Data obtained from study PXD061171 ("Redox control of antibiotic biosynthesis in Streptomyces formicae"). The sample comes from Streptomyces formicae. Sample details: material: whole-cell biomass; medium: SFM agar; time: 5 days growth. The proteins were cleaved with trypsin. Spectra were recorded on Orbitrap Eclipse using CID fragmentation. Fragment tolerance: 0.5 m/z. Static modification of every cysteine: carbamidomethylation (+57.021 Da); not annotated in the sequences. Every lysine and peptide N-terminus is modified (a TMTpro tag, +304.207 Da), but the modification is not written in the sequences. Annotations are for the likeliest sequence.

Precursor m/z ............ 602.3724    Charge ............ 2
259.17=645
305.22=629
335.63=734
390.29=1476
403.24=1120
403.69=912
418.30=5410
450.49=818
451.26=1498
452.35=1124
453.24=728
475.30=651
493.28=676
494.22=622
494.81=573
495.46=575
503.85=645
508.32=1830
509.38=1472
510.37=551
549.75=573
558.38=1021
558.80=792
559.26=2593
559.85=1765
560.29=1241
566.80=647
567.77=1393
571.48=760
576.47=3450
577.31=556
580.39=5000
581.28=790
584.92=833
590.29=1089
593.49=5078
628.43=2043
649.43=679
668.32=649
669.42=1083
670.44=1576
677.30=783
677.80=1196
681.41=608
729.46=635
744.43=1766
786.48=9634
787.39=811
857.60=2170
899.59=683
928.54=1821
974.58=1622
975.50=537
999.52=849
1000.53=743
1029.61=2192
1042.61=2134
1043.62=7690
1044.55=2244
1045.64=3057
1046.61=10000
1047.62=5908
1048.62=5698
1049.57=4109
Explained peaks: 259.17 is y2-NH3+, 390.29 is a1+, 418.30 is b1+, 475.30 is b2+, 558.38 is b3-H2O+, 576.47 is b3+, 577.31 is b3+ 13C, 593.49 is p-H2O++, 628.43 is y6+, 729.46 is y7+, 744.43 is b5+, 786.48 is y8+, 787.39 is y8+ 13C, 857.60 is b6+, 928.54 is b7+, 1029.61 is b8+
Candidate peptides:
1) IGTPALATR 99%
Bond coverage: 7 of 8
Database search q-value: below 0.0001
Source protein: Serine hydroxymethyltransferase (glyA, A0A291QG22)
Protein's organism: Streptomyces formicae
Measured neutral mass: 1202.730 Da
Residues the ladder does not order: P4-A5